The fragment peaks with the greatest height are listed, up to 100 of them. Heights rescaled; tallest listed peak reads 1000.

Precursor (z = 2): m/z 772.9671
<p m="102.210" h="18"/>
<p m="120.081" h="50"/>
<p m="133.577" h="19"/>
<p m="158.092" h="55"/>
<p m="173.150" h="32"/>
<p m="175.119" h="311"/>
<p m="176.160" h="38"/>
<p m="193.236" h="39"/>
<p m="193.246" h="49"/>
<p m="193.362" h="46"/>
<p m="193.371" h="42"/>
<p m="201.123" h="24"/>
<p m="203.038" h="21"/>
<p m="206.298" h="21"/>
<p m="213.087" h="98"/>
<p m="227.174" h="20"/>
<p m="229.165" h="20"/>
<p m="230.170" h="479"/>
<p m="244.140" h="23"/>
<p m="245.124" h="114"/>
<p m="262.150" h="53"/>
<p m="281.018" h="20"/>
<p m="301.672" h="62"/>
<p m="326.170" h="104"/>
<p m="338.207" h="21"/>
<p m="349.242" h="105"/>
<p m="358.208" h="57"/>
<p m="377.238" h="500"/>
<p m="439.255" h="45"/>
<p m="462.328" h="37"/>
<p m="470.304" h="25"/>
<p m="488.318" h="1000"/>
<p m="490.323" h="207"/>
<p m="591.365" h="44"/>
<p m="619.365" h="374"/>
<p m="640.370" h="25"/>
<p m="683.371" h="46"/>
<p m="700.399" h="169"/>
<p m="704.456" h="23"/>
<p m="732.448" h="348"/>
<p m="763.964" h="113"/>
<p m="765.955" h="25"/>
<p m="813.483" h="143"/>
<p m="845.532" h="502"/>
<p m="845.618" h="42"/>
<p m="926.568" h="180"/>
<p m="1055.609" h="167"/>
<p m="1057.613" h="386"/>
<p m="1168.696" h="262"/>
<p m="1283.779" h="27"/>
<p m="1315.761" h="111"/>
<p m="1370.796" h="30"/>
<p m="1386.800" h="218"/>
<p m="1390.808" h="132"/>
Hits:
- (+229.16)-FLEILPDLLSR | very strong
Modifications: a TMT 6/10/11-plex tag on the N-terminus
Elemental formula: C70[13C]4H122N15[15N]O19
Bonds covered: 8 of 10
From protein: CoA protein activase (DQK91_20115, A0A6P1ZAP5)
Observed mass: 1543.920 Da
Order not shown by the fragments: P6-D7
Peak labels: y1 175.119, y2 262.150, y4 488.318, y6 700.399, y7 813.483, y8 926.568, y9 1055.609, y10 1168.696, b1 377.238, b2 490.323, b3 619.365, b4 732.448, b5 845.532, b7 1057.613, b9 1283.779, y1-NH3 158.092, y2-H2O 244.140, y2-NH3 245.124, y3-NH3 358.208, y4-H2O 470.304, y6-NH3 683.371, a1 349.242, a2 462.328, a3 591.365, a4 704.456, precursor-H2O^2 763.964, int. LS 201.123, int. PD 213.087, int. IL 227.174, int. LPD 326.170, int. ILPD 439.255, immonium F 120.081, whole tag 230.170

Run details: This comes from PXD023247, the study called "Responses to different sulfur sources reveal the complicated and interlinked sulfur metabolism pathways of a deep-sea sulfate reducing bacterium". Origin (species): Oceanidesulfovibrio marinus. Recorded for this sample: run type: fraction series; strain: CS1; material: cells. Cleavage enzyme: trypsin. Spectra from Q Exactive Plus, fragmentation method HCD.